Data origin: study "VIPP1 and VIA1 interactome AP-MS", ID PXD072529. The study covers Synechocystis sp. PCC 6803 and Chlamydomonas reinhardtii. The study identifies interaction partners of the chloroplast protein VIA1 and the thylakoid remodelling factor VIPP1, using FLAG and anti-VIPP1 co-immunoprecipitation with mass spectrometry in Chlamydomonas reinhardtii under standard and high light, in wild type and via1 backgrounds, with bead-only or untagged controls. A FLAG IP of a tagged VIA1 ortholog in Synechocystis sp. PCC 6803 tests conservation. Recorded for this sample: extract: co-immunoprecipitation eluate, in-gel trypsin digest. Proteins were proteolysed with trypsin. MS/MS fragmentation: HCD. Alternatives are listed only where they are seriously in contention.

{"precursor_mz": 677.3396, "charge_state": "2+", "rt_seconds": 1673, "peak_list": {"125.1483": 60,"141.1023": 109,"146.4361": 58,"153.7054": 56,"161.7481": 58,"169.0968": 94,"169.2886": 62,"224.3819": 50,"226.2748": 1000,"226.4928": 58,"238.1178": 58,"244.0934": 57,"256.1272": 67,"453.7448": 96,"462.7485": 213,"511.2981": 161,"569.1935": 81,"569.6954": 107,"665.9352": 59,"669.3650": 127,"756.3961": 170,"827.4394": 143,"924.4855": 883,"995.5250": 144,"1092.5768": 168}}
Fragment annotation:
mz,ion
511.2981,y5+
669.3650,y7+
756.3961,y8+
827.4394,y9+
924.4855,y10+
462.7485,y10++
995.5250,y11+
1092.5768,y12+
453.7448,y10-H2O++
244.0934,b3-H2O+
141.1023,internal-PA-CO
169.0968,internal-PA
238.1178,internal-SPA-H2O
256.1272,internal-SPA
Hits:
* SSSPAPASSAPAPAR (prob. 99%)
Calculated monoisotopic mass: 1352.6684 Da | Precursor mass error: -2.8 ppm | Share of listed intensity explained: 60% | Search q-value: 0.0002 | Observed mass: 1352.665 Da | Order not fixed by the main ion series: S9-A10, P11-R15